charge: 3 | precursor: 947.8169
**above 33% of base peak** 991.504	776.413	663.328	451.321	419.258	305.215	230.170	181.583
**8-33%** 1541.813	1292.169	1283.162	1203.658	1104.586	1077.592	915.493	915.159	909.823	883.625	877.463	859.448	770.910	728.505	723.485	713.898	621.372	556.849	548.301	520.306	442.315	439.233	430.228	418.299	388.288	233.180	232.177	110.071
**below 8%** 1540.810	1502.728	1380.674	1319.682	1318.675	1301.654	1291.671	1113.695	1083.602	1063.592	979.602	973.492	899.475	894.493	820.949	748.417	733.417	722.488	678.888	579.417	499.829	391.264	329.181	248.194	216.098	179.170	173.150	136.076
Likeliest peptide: [+304.2071]-NEDITNLVDS[+79.9663]DENDK[+304.2071]K[+304.2071] (99%)
PTMs: a TMTpro tag on the N-terminus, phosphorylation on S10, a TMTpro tag on K15 and a TMTpro tag on K16
Formula: C98[13C]21H197N24[15N]6O46P
Precursor mass error: +0.9 ppm
Explained intensity: 59%
Backbone bonds with an ion: 15 of 15
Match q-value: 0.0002
Organism: Plasmodium falciparum
Observed mass: 2840.429 Da
Residues the ladder does not order: none
Fragment ions:
- internal TN, 216.098
- cleaved tag, 305.215
- internal ITN, 329.181
- a1, 391.264
- b1, 419.258
- y2(2+), 442.315
- y1, 451.321
- y3(2+), 499.829
- a2, 520.306
- b2, 548.301
- y4(2+), 556.849
- y5(2+), 621.372
- b3, 663.328
- y6(2+), 678.888
- a4, 748.417
- y8-98(2+), 770.910
- b4, 776.413
- b5-18, 859.448
- b5, 877.463
- y2, 883.625
- parent-98(3+), 915.159
- parent-98(3+)+i, 915.493
- b6-18, 973.492
- b6, 991.504
- b7, 1104.586
- b8, 1203.658
- b9-17, 1301.654
- b9, 1318.675
- b9+i, 1319.682
- b11-98, 1502.728
- y8-98, 1540.810
- y8-98+i, 1541.813

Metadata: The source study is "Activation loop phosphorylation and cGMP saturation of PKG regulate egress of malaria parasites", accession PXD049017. Taxon: Plasmodium falciparum 3D7. The study examines how stimulation loop phosphorylation (T695) and cGMP binding regulate the Plasmodium falciparum cGMP-dependent protein kinase PKG during egress. Schizonts from a PKG-GFP control line and rapamycin-treated T695A and T695E mutant lines were synchronised with compound 2, released for 15 minutes, and profiled by TMTpro 18-plex phosphoproteomics. All conditions are mixed in each run. Sample conditions: strain: 3D7; material: schizonts; treatment: compound 2 for 2 h then washout for 15 min; extract: phosphopeptides (SMOAC TiO2 and Fe-NTA), high pH reversed-phase fraction; tmt mix: PKG-GFP control, pkg T695A and pkg T695E lines (rapamycin treated), 3 biological x 2 technical replicates; fraction: 4. Protease for the digest: trypsin. Setup: Orbitrap Eclipse, HCD.